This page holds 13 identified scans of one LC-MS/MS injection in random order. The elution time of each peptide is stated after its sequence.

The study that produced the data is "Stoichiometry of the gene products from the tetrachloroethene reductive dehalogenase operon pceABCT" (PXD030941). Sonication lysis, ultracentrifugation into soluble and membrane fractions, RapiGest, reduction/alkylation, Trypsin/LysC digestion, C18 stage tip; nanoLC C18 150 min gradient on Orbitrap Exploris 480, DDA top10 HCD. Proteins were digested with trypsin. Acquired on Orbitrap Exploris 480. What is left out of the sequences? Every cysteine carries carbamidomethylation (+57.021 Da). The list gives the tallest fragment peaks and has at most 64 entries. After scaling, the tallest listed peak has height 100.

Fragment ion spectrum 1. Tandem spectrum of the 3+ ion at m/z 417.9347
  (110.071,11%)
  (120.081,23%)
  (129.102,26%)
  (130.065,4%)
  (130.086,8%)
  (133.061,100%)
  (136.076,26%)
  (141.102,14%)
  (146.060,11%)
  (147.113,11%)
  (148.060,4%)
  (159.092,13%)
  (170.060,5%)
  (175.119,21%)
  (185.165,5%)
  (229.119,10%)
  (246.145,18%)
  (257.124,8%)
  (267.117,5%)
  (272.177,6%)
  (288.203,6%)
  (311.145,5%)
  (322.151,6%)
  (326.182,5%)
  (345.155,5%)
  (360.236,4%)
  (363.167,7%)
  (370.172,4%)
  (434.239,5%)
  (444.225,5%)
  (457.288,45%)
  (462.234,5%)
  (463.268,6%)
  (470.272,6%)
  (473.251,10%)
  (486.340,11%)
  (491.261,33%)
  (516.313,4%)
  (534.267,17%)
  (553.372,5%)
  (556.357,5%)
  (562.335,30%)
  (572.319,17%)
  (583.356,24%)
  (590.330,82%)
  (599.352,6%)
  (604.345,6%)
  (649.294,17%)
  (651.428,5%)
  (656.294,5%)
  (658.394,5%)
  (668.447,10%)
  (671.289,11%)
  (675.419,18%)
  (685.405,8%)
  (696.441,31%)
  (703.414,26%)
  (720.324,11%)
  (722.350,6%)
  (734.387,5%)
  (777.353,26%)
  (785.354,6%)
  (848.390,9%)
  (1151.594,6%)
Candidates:
1) RLEALLVPGKR 0.99
Interpreted peaks: y1 175.119, y3 360.236, y4 457.288, b4 470.272, y5 556.357, b5 583.356, a6 668.447, b6 696.441
tR = 50.1 min

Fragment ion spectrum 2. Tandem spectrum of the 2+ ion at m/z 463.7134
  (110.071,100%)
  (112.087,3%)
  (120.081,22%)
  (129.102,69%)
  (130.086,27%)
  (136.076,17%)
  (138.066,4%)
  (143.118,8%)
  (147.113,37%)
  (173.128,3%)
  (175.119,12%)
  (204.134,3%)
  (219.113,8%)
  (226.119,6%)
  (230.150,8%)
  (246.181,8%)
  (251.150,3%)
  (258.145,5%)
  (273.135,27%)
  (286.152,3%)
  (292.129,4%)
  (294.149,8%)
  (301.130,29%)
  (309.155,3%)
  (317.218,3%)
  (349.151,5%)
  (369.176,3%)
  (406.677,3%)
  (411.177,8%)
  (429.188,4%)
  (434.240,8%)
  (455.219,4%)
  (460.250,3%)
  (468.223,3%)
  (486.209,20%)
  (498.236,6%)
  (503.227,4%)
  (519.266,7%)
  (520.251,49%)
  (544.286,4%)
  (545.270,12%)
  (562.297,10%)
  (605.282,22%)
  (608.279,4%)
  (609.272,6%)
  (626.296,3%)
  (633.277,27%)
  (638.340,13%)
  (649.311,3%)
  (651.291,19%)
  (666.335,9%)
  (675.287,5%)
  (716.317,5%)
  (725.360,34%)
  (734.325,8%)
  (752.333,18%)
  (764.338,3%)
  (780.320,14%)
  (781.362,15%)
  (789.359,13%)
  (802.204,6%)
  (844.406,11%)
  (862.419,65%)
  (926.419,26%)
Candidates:
1) HYQGFM[Oxidation]K 0.99
Interpreted peaks: immonium H 110.071, immonium F 120.081, y1-H2O 129.102, y1-NH3 130.086, immonium Y 136.076, y1 147.113, y2-CH4SO 230.150, a2 273.135, int YQ 292.129, y2 294.149, b2 301.130, int YQG 349.151, b3-H2O 411.177, b3 429.188, y4-CH4SO 434.240, b4 486.209, y4 498.236, y5-CH4SO 562.297, a5 605.282, y5-NH3 609.272, y5 626.296, b5 633.277, b6-CH4SO 716.317, y6-CH4SO 725.360, b6 780.320, y6 789.359, precursor 926.419
tR = 36.0 min

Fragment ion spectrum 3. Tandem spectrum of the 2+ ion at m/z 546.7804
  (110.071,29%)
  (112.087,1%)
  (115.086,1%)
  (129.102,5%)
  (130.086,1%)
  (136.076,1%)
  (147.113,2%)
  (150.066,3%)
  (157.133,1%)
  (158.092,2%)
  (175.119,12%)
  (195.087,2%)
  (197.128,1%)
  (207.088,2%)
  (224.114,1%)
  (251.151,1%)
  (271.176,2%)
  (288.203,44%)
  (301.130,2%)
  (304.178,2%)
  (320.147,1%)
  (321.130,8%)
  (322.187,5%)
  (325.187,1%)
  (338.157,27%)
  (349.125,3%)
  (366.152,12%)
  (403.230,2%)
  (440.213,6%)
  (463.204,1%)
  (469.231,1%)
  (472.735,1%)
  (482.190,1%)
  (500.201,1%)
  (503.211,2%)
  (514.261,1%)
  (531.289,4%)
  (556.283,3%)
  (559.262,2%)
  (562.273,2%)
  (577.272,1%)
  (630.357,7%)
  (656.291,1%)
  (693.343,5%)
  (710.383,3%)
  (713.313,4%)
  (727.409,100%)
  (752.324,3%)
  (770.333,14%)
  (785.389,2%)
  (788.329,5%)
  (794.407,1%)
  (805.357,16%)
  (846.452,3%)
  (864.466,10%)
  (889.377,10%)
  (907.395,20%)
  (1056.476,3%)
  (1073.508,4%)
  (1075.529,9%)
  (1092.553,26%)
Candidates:
1) GGNHPVQDLR 0.99
Interpreted peaks: immonium H 110.071, immonium R-NH3 112.087, y1-NH3 158.092, y1 175.119, int PV 197.128, y2-NH3 271.176, y2 288.203, int PVQ 325.187, a4 338.157, b4-NH3 349.125, b4 366.152, y3 403.230, int PVQD 440.213, b5 463.204, y4-NH3 514.261, y4 531.289, b6 562.273, y5 630.357, y6-NH3 710.383, y6 727.409, b8-NH3 788.329, b8 805.357, y7-H2O 846.452, y7 864.466, precursor 1092.553
tR = 34.5 min

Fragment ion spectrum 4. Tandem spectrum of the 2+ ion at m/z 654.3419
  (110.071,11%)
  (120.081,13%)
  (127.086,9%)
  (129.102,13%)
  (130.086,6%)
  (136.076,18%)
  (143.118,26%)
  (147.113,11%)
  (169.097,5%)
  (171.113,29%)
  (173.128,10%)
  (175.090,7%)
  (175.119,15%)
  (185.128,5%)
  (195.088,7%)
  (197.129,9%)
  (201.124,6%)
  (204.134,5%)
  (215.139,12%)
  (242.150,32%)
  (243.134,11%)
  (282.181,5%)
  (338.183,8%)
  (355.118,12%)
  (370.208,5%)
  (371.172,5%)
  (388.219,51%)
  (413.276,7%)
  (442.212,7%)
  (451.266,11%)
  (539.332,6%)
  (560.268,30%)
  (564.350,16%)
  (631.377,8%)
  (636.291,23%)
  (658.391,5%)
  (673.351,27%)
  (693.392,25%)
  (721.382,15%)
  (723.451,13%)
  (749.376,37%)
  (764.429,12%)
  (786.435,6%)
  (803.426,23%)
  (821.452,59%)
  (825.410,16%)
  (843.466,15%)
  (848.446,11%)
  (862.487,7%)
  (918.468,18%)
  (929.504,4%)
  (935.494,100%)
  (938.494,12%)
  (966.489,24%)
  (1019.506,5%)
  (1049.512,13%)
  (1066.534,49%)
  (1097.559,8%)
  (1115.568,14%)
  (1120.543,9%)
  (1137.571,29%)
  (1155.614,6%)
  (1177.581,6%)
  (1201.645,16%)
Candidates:
1) GLAMNGAEIIYR 0.99
Interpreted peaks: immonium Y 136.076, a2 143.118, b2 171.113, y1 175.119, int LA 185.128, int EI-CO 215.139, b3 242.150, int EI 243.134, y2 338.183, y3 451.266, y4 564.350, y5 693.392, y6 764.429, y7 821.452, y8-NH3 918.468, y8 935.494, y9-NH3 1049.512, y9 1066.534, y10-NH3 1120.543, y10 1137.571
tR = 59.8 min

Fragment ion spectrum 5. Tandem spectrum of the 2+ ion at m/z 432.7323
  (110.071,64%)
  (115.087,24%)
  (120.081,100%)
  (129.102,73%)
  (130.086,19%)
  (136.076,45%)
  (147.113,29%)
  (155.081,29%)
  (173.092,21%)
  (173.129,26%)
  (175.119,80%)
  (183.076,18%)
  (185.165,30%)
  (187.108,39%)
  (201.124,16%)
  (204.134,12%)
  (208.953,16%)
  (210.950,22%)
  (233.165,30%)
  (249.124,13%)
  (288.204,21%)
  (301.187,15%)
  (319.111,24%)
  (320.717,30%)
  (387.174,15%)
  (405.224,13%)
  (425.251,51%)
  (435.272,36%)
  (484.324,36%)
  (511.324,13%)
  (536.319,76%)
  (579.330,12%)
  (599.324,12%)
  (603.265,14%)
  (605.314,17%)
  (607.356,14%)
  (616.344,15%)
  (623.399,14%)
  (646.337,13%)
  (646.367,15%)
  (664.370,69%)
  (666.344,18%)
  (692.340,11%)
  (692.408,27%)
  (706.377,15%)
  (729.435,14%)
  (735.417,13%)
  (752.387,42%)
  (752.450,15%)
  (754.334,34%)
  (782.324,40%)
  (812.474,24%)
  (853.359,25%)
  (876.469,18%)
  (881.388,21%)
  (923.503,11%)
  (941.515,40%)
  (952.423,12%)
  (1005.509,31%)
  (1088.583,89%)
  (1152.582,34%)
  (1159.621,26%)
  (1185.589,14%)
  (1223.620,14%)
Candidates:
1) EAGATFLR 0.99
Interpreted peaks: immonium F 120.081, a2 173.092, y1 175.119, b2-H2O 183.076, y2 288.204, y3 435.272, y4 536.319, y5 607.356, y6-H2O 646.367, y7 735.417
tR = 49.4 min

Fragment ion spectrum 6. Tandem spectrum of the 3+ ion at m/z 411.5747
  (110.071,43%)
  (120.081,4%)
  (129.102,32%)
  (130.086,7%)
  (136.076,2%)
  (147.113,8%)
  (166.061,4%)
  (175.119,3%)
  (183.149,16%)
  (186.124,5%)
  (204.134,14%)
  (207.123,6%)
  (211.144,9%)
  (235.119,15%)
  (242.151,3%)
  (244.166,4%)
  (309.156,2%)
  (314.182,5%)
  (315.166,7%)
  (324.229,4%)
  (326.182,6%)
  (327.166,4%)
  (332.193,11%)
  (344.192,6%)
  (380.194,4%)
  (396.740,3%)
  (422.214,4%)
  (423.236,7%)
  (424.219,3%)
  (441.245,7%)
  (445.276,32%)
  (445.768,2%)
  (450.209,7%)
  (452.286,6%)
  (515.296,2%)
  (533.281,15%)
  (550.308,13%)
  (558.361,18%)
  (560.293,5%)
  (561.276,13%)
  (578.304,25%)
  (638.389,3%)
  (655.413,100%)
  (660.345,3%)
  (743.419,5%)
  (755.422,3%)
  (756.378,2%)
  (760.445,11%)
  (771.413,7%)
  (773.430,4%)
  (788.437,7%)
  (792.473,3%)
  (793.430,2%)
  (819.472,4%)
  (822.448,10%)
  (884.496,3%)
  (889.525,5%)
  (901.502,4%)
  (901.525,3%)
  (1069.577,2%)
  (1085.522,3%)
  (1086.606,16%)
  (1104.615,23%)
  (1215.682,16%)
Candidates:
1) KGGTPHPILQGK 0.99
Interpreted peaks: immonium H 110.071, y1-H2O 129.102, y1-NH3 130.086, y1 147.113, int PI-CO 183.149, b2 186.124, y2 204.134, int PH-CO 207.123, int PI 211.144, int PH 235.119, int LQ 242.151, y3-H2O 314.182, y3-NH3 315.166, int PIL 324.229, b4-H2O 326.182, b4-NH3 327.166, y3 332.193, b4 344.192, y7(2+) 396.740, b5-H2O 423.236, b5-NH3 424.219, b5 441.245, y4 445.276, int PILQ 452.286, b10(2+) 515.296, a6 550.308, y5 558.361, b6-H2O 560.293, b6-NH3 561.276, b6 578.304, y6-NH3 638.389, y6 655.413, a8 760.445, b8-NH3 771.413, b8 788.437, y7 792.473, b9-NH3 884.496, y8 889.525, b9 901.525, b11-NH3 1069.577, b11 1086.606, y11 1104.615
tR = 35.2 min

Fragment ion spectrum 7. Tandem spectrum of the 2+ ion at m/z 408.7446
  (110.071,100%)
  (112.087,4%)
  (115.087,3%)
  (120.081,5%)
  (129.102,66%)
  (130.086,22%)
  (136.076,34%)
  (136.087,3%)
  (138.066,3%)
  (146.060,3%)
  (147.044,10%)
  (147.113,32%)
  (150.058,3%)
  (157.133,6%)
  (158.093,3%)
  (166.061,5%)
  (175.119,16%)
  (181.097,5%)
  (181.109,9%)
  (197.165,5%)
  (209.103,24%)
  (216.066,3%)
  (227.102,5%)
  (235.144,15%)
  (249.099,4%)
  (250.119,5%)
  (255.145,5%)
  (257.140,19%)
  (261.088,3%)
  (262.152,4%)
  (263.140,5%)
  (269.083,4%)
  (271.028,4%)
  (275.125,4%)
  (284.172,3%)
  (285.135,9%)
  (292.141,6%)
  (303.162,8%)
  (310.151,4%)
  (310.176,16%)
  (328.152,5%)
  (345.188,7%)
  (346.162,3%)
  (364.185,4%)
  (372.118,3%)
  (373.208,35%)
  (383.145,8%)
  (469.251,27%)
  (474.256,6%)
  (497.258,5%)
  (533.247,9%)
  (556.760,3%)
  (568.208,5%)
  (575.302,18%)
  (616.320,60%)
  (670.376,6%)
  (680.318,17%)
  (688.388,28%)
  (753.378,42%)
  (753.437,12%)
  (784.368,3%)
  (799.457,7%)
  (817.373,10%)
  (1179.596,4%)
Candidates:
1) KLTTPEK 0.98
Interpreted peaks: y1-H2O 129.102, y1-NH3 130.086, y1 147.113, y3 373.208, y4 474.256, y5 575.302, b6 670.376, y6 688.388
tR = 29.8 min

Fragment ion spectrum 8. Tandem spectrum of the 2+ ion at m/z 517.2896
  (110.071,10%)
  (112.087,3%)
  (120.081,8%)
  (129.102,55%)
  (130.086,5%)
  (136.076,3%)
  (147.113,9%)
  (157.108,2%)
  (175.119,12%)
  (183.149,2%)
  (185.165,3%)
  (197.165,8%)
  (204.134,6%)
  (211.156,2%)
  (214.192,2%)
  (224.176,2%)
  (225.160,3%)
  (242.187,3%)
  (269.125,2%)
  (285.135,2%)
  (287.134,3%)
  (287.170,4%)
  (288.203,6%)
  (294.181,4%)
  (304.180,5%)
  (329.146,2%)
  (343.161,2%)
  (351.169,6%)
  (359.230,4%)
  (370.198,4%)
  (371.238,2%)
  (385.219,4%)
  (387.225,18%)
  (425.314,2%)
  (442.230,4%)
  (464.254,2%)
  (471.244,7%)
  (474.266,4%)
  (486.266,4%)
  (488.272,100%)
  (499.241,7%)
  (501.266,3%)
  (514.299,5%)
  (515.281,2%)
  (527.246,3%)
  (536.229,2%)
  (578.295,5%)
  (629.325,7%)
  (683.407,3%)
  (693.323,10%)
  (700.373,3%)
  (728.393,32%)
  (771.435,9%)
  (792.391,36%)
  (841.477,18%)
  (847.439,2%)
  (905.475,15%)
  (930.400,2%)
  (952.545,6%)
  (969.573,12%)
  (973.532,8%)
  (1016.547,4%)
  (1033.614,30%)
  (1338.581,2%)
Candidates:
1) KIVDNLM[Oxidation]GK 0.99
Interpreted peaks: y1-H2O 129.102, y1-NH3 130.086, y1 147.113, y2 204.134, a2 214.192, b2-H2O 224.176, b2-NH3 225.160, b2 242.187, y3-CH4SO 287.170, y3 351.169, y4 464.254, y5-CH4SO 514.299, y5 578.295, y6-CH4SO 629.325, b6 683.407, y6 693.323, y7-CH4SO 728.393, y7 792.391, y8-CH4SO 841.477, y8 905.475
tR = 40.7 min

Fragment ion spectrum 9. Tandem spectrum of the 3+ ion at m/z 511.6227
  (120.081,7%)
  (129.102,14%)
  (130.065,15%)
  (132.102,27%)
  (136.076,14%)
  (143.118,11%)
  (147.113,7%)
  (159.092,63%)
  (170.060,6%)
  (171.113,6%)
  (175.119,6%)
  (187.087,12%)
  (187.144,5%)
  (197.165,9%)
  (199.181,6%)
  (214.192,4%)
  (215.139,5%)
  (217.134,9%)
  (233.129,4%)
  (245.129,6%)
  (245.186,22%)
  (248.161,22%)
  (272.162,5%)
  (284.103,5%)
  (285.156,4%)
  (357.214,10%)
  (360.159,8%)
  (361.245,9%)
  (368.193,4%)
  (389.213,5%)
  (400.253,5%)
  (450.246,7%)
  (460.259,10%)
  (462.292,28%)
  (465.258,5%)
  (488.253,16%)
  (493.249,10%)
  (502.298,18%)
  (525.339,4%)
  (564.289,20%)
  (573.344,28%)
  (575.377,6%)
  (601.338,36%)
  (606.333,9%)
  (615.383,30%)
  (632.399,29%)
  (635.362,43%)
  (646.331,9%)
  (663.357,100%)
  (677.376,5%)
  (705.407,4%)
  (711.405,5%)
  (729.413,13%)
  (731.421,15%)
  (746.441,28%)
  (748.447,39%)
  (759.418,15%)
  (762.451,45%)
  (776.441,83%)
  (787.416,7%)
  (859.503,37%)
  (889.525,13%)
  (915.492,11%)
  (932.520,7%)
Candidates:
1) KIDMIWNGLTITK 0.99
Interpreted peaks: y1-H2O 129.102, y1 147.113, immonium W 159.092, a2 214.192, y2 248.161, int GLT 272.162, int NGL 285.156, b3 357.214, int IDM 360.159, y3 361.245, a4 460.259, y4 462.292, b4 488.253, a5 573.344, y5 575.377, b5 601.338, y6 632.399, y7-NH3 729.413, y7 746.441, a6 759.418, b6 787.416, y8-NH3 915.492, y8 932.520
tR = 65.0 min

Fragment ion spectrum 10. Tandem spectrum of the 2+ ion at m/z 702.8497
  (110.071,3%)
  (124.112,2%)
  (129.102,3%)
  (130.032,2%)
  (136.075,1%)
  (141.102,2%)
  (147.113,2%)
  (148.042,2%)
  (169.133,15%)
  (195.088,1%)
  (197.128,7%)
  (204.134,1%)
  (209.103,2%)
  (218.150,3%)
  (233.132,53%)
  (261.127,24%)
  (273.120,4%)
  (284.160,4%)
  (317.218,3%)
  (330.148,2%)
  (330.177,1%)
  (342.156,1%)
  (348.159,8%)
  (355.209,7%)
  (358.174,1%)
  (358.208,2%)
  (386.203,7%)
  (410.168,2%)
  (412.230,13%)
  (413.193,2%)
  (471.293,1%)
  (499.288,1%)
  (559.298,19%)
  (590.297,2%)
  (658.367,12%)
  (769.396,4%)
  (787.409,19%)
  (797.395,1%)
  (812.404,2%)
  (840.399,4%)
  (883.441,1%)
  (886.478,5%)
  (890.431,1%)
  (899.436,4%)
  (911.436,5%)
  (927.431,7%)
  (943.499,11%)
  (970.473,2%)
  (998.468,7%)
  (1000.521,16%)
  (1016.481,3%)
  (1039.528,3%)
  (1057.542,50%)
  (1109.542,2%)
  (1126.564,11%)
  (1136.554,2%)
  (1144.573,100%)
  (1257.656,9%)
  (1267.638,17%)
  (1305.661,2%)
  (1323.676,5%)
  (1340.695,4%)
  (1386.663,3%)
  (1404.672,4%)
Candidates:
1) M[Oxidation]LSGGGVEVFGHAK 0.99
Interpreted peaks: immonium H 110.071, y1-H2O 129.102, y1 147.113, int GH 195.088, b2-CH4SO 197.128, int HA 209.103, y2 218.150, a2 233.132, b2 261.127, b3-CH4SO 284.160, b3-H2O 330.148, int FGH 342.156, b3 348.159, y3 355.209, y4 412.230, int FGHA 413.193, y5 559.298, y6 658.367, y7-H2O 769.396, y7 787.409, y8 886.478, y9 943.499, y10 1000.521, y11-H2O 1039.528, y11 1057.542, y12-H2O 1126.564, y12 1144.573, y13 1257.656
tR = 50.0 min

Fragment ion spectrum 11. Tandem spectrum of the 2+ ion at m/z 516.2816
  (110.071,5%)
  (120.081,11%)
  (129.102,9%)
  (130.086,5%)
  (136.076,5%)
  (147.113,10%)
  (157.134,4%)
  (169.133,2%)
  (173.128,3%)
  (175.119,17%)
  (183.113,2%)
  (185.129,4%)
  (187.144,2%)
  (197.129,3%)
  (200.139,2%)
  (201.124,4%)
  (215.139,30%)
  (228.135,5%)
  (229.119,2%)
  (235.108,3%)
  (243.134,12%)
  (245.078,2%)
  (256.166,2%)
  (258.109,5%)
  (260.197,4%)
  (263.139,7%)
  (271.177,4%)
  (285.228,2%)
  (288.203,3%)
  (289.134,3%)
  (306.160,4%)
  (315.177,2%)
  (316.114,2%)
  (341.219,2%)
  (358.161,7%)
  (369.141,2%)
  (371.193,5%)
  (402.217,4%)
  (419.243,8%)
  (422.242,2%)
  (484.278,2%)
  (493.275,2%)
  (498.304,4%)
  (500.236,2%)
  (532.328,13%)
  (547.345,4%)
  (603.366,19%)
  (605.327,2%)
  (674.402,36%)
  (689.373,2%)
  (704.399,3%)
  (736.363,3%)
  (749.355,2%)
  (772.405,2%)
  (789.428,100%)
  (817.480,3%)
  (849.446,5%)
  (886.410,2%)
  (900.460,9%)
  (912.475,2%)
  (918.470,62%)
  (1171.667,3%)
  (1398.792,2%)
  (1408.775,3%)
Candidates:
1) IEDAALLMR 0.99
Interpreted peaks: int AL-CO 157.134, y1 175.119, int AL 185.129, a2 215.139, b2 243.134, int ED 245.078, int AAL 256.166, int DAA 258.109, y2-NH3 289.134, y2 306.160, int EDA 316.114, b3 358.161, int DAAL 371.193, y3-NH3 402.217, y3 419.243, b5 500.236, y4 532.328, y5 603.366, y6 674.402, y7-NH3 772.405, y7 789.428, y8-H2O 900.460, y8 918.470
Probable co-eluting peptide: M[Oxidation]NLRPEEISSIIK (3+), giving y1 147.113, y2 260.197, y5 547.345, b7 886.410, y10 1171.667, y12 1398.792
tR = 57.4 min

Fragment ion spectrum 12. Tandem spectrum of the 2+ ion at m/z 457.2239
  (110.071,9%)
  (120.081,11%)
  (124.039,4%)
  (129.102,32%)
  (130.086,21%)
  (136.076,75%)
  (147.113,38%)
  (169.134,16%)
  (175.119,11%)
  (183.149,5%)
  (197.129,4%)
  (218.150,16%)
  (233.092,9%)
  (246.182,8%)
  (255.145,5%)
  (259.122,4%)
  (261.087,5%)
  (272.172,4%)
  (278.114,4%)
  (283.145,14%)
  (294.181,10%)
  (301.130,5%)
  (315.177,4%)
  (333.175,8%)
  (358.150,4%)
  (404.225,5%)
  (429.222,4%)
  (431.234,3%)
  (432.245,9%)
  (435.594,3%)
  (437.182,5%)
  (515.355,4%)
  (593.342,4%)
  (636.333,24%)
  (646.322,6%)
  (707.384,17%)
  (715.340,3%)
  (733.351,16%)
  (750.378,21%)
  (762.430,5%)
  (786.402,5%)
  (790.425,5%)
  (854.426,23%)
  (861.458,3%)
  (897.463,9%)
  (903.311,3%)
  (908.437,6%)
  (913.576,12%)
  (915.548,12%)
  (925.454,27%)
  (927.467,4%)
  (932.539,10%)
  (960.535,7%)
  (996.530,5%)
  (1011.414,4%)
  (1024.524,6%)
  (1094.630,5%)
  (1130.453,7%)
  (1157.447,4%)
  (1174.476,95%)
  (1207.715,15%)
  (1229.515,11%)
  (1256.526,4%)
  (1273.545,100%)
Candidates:
1) YNGFVDAK 0.99
Interpreted peaks: immonium F 120.081, y1-H2O 129.102, y1-NH3 130.086, immonium Y 136.076, y1 147.113, y2 218.150, b2-NH3 261.087, b2 278.114, y3 333.175, y4 432.245, y6 636.333, y7-NH3 733.351, y7 750.378
tR = 44.7 min

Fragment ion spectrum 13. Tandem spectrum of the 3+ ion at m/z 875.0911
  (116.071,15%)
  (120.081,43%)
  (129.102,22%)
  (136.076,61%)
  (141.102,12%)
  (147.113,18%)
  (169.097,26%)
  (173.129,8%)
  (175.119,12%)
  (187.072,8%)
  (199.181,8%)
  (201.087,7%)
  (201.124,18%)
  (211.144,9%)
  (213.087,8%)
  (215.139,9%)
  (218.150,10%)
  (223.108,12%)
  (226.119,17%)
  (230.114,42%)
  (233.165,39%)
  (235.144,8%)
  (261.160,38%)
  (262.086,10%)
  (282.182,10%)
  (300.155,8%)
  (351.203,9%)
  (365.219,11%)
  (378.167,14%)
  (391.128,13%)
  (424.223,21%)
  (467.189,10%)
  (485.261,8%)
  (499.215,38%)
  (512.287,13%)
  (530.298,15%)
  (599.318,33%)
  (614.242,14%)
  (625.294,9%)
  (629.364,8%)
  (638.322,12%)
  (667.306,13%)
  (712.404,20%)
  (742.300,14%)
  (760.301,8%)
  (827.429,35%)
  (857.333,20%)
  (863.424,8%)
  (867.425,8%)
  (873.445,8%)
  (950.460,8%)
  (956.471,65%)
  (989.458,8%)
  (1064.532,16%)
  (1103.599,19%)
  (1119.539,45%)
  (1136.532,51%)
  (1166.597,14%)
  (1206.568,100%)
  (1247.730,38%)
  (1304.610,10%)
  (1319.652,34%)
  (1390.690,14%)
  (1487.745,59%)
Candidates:
1) LFYVDPQSGEPALSYEDISFFAK 0.99
Interpreted peaks: immonium F 120.081, y1-H2O 129.102, immonium Y 136.076, int PA-CO 141.102, y1 147.113, int PA 169.097, int GE 187.072, y2-NH3 201.124, int DP 213.087, y2 218.150, int PQ 226.119, a2 233.165, b2 261.160, int PAL 282.182, y3 365.219, int YVD 378.167, b3 424.223, int PQSGE 499.215, y4 512.287, y5 599.318, b5 638.322, y6 712.404, y7 827.429, b7 863.424, b8 950.460, y8 956.471, y9 1119.539, b10 1136.532, y10 1206.568, b12 1304.610, y11 1319.652, y12 1390.690, y13 1487.745
tR = 74.9 min